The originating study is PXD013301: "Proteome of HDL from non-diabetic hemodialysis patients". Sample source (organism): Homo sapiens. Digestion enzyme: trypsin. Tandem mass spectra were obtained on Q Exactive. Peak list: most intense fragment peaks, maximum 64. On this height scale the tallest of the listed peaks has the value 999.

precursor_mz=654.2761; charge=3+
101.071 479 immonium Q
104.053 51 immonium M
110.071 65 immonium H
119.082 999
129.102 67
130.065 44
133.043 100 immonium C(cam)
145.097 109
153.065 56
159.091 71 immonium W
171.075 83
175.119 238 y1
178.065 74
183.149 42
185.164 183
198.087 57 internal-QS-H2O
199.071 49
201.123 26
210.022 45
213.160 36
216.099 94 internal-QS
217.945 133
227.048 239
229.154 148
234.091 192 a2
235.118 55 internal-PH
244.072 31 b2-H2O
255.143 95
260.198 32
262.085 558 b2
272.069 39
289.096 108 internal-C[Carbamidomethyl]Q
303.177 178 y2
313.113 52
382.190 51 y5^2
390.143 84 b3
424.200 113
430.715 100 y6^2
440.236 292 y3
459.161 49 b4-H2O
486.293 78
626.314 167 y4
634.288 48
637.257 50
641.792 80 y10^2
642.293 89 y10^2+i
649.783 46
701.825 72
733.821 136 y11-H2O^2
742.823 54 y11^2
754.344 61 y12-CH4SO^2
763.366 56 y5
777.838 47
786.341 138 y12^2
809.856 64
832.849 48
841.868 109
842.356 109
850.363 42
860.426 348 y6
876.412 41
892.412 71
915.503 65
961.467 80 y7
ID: TC[Carbamidomethyl]QSW[Oxidation]SSM[Oxidation]TPHWHQR (0.70); another sequence or form (0.30)